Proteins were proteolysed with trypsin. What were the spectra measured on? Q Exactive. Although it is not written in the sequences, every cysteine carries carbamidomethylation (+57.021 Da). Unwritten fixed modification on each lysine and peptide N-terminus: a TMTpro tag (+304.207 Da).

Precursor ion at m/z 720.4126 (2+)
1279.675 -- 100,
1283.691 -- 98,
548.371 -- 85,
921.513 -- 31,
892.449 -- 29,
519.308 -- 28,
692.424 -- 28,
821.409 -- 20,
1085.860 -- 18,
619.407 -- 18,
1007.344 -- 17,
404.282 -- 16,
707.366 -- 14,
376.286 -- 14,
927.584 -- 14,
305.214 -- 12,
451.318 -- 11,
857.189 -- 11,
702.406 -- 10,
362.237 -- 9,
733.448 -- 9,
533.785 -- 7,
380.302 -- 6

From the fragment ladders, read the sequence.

With a charge of 2+, the precursor at m/z 720.4126 amounts to 1438.811 Da as a neutral molecule.

y series read C-terminus first; origin at water plus a proton (19.018):
y1 451.318: +432.300 = K(+304.21)
y2 548.371: +97.053 = P
y3 619.407: +71.036 = A
y4 733.448: +114.041 = N
y6 921.513: +188.065 = possibly G + M, or S + T
Whole peptide (MH+) minus the last y ion: 518.30 = possibly D + V, after taking off the terminal +304.21

The b ions, taken from the N-terminus, build up from a proton (1.007):
b1 404.282: +403.275 = V with the terminal +304.21
b2 519.308: +115.026 = D
b4 707.366: +188.058 = possibly G + M
b5 821.409: +114.043 = N
b6 892.449: +71.040 = A
Last b ion to whole peptide (MH+, less water): 529.36 = possibly K(+304.21) + P

Combined: VD[188.058]NAPK. These steps give only the mass of each gap.

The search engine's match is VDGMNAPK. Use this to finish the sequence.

The gap of 188.058 is GM, calculated 188.062.
Peptide mass: 1438.810 Da (calculated).

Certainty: 99%
Assigned peaks:
m/z 451.318: y1 +K
m/z 548.371: y2 +P
m/z 619.407: y3 +A
m/z 733.448: y4 +N
m/z 921.513: y6 +GM
m/z 404.282: b1 +V
m/z 519.308: b2 +D
m/z 707.366: b4 +GM
m/z 821.409: b5 +N
m/z 892.449: b6 +A
m/z 376.286: a1
m/z 305.214: cleaved tag